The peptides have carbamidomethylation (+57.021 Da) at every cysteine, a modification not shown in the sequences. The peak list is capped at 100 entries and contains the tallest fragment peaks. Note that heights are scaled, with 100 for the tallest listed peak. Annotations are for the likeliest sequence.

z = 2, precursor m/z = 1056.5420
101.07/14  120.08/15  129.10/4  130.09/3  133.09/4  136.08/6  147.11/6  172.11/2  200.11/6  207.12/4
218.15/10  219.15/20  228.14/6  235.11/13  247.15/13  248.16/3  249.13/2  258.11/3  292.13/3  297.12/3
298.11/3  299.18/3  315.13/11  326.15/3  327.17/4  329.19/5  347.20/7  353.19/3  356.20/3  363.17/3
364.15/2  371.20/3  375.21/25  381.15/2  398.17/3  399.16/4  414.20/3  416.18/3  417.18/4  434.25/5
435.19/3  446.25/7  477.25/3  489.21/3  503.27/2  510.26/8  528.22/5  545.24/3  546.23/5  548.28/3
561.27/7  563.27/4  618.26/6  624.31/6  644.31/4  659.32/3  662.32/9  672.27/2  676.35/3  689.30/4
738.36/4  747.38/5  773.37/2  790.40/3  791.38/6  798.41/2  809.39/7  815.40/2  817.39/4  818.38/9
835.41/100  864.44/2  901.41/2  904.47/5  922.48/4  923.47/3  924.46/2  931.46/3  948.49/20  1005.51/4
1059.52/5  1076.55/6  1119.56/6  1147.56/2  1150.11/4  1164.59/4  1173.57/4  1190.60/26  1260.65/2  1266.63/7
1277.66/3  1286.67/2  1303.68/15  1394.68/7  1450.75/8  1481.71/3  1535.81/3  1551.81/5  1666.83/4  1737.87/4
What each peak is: y1 +K 147.11, y2 +A 218.15, y3 +E 347.20, y4 +Y 510.26, y5 +N 624.31, y6 +N 738.36, y7 +P 835.41, y8 +L 948.49, y9 +Q 1076.55, y10 +N 1190.60, y11 +I 1303.68, y12 +F 1450.75, y13 +T 1551.81, y14 +D 1666.83, y15 +A 1737.87, b2 +FV 247.15, b3 +Q 375.21, b4 +A 446.25, b5 +D 561.27, b6 +T 662.32, b7 +F 809.39, b8 +I 922.48, b10 +NQ 1164.59, b11 +L 1277.66, y1-H2O 129.10, y1-NH3 130.09, y3-H2O 329.19, y7-H2O 817.39, y7-NH3 818.38, y8-NH3 931.46, y9-NH3 1059.52, y10-NH3 1173.57, y16-H2O++ 924.46, b6-H2O 644.31, b7-H2O 791.38, b8-H2O 904.47, b10-NH3 1147.56, b11-NH3 1260.65, a2 219.15, internal-QA-CO 172.11, internal-QA 200.11, internal-VQ 228.14, internal-TF 249.13, internal-VQA 299.18, internal-QAD 315.13, internal-PNN 326.15, internal-INQ 356.20, internal-DTF 364.15, internal-VQAD 414.20, internal-QADT 416.18, internal-ADTF 435.19, internal-PNNY 489.21, internal-FINQ 503.27, internal-PNNYE 618.26, internal-PNNYEA 689.30, immonium Q 101.07, immonium F 120.08, immonium Y 136.08
Rank 1: FVQADTFINQLPNNYEAK 99%
Modifications: none | Theoretical neutral mass: 2111.0324 Da | Explained intensity: 76% | Protein match: Multidrug ABC transporter ATP-binding protein (CKN69_09330, A0A7Z8CX73) | Residues: 464-481 | Species: Carnobacterium divergens

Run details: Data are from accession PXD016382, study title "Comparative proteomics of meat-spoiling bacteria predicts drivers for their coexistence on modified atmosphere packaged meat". Recorded for this sample: material: bacterial cells; medium: meat simulation medium; time: exponential growth phase. Protease used: trypsin. MS/MS on Q Exactive HF-X, fragmentation by HCD.